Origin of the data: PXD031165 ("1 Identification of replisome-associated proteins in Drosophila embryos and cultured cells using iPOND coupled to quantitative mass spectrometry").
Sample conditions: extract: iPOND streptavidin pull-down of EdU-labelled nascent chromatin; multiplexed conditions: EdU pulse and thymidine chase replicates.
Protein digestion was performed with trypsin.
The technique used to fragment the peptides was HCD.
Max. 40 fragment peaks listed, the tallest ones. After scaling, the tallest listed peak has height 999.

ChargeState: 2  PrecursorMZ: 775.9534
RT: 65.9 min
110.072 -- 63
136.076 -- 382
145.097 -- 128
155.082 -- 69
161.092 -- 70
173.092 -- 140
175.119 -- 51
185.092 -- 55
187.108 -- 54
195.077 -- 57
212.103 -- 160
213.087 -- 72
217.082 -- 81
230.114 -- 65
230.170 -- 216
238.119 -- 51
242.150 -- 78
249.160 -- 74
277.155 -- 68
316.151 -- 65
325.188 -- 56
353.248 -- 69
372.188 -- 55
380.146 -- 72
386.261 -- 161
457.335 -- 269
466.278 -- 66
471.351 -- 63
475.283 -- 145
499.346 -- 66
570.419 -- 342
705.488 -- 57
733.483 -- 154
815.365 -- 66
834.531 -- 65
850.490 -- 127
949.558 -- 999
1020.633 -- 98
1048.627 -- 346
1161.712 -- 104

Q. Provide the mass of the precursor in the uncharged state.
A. That works out to 1549.892 Da: (m/z − 1.00728) × 2.

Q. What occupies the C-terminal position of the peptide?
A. Residue: alanine (A).

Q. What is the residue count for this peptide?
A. It contains 12 residues.

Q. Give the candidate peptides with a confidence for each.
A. VK(+229.16)LYTDVIQTAA
Estimated confidence: 99%

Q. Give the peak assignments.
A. 949.56 -> b6, 136.08 -> imm. Y, 1048.63 -> b7, 570.42 -> b3, 457.34 -> b2, 230.17 -> tag ion, 212.10 -> int(QT-H2O), 733.48 -> b4, 475.28 -> b6++, 173.09 -> int(TA), 145.10 -> int(TA-CO), 1161.71 -> b8, 1020.63 -> a7, 217.08 -> int(TD), 242.15 -> int(IQ), 249.16 -> int(LY-CO), 380.15 -> int(YTD), 161.09 -> y2, 155.08 -> int(TA-H2O), 277.16 -> int(LY), 466.28 -> b6-H2O++, 834.53 -> b5, 230.11 -> int(QT), 316.15 -> int(TDV), 471.35 -> int(K(+229.16)L), 705.49 -> a4, 372.19 -> y4-H2O

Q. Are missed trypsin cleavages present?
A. 1, located after K2.